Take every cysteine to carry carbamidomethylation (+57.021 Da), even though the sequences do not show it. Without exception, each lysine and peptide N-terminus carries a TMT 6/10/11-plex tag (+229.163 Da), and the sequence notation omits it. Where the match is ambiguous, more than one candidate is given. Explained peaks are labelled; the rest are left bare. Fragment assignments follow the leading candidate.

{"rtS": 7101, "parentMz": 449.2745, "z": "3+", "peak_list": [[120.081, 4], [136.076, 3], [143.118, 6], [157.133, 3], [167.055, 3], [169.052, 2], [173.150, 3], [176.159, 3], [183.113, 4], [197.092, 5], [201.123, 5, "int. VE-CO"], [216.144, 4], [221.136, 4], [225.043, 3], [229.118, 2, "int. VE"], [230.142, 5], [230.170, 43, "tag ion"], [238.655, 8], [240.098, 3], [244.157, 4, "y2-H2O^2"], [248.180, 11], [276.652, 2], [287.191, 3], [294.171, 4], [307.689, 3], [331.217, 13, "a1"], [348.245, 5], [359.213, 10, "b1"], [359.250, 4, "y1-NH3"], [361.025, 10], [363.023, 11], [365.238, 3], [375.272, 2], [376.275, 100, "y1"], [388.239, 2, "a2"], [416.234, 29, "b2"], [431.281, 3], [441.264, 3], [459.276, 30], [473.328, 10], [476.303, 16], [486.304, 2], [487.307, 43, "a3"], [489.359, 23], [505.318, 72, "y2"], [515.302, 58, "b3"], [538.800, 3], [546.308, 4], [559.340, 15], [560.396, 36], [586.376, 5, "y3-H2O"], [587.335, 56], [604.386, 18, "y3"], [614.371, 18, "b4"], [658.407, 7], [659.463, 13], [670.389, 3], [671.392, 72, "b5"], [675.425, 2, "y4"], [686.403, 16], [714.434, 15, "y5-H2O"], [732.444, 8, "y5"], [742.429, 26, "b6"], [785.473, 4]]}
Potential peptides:
1. EGVVGAVEK | 99%
Modifications: only the fixed ones
Molecular formula: C54[13C]8H106N12[15N]2O18
Error: -0.1 ppm
Explained intensity: 60%
Cleavages seen: 8 of 8
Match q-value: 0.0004
Protein's organism: Homo sapiens
Precursor neutral mass: 1344.802 Da
Order taken from the database: none
Further peaks fit a co-eluting peptide: TQQVVAIK (3+), giving 459.276 (b2), 489.359 (y2), 560.396 (y3), 587.335 (b3), 659.463 (y4), 686.403 (b4), 785.473 (b5)

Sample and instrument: The sample under study is from Homo sapiens. Experimental condition: material: lung tissue; clinical group: never-smoker lung adenocarcinoma without EGFR or ALK alteration; extract: tryptic peptides, high-pH reversed-phase fraction, global proteome; fraction: 9. Proteins were digested with trypsin. Peptides were fragmented with HCD and the spectra were recorded on Q Exactive.